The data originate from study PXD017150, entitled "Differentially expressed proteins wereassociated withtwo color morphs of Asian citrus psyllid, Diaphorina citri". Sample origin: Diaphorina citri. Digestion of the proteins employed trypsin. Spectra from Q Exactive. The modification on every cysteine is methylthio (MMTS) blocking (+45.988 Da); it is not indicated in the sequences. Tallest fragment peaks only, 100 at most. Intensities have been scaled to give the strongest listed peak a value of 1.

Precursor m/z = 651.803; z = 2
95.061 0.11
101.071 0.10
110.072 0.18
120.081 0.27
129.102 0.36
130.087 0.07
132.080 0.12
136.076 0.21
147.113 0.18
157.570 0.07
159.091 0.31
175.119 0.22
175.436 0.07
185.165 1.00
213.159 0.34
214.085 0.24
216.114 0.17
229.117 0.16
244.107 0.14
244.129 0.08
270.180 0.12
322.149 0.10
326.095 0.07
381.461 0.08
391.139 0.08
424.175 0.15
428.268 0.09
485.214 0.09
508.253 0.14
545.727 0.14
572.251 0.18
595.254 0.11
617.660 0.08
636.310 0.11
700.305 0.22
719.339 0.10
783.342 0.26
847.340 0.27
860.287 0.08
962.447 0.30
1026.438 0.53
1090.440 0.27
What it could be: {"IVGWM[Oxidation]QSYM[Oxidation]R": 0.99}
Chemical formula: C57H87N15O16S2; Explained intensity: 66%; Cleavages seen: 9 of 9; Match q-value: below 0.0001; Observed mass: 1301.591 Da; Residues whose order the peaks leave open: none
Fragment matches: {"175.12": "y1", "322.15": "y2", "485.21": "y3", "572.25": "y4", "700.31": "y5", "847.34": "y6", "424.18": "y6(2+)", "1090.44": "y8", "545.73": "y8(2+)", "595.25": "y9(2+)", "213.16": "b2", "270.18": "b3", "508.25": "y4-CH4SO", "636.31": "y5-CH4SO", "783.34": "y6-CH4SO", "1026.44": "y8-CH4SO", "185.17": "a2", "216.11": "GW-CO internal", "244.11": "GW internal", "391.14": "GWM[Oxidation] internal", "101.07": "Q immonium", "136.08": "Y immonium", "159.09": "W immonium"}